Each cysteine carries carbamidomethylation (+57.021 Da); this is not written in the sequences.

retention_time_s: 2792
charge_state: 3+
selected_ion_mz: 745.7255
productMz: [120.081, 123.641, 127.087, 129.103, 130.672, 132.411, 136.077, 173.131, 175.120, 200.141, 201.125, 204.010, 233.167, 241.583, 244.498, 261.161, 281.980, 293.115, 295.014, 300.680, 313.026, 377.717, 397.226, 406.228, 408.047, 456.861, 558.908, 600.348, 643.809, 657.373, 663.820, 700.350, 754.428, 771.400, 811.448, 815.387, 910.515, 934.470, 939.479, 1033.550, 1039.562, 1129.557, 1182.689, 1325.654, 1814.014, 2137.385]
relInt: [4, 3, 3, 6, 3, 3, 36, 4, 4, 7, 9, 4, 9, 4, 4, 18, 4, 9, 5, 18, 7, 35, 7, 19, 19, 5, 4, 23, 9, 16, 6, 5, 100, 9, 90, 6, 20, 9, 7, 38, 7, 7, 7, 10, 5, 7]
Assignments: b3-H2O++ = 120.08, imm. Y = 136.08, y1 = 175.12, b2 = 200.14, YE internal = 293.12, y6++ = 300.68, y8++ = 377.72, y9-H2O++ = 397.23, y9++ = 406.23, y6 = 600.35, y7 = 657.37, y8 = 754.43, b8 = 771.40, y9 = 811.45, y10 = 910.52, b9 = 934.47, y11 = 1039.56, b12 = 1325.65
Proposed sequence: KAGN(deam)LTNAYVYEVGPGPGGITR, probability 50%; else KAGNLTN(deam)AYVYEVGPGPGGITR, probability 45%
Protein: Dimethyladenosine transferase 1, mitochondrial (TFB1M, Q8WVM0)
Location: 50-71
Taxon: Homo sapiens
Observed mass: 2234.155 Da

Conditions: Source organism: Homo sapiens. Cleavage enzyme: trypsin. Which fragmentation method? HCD.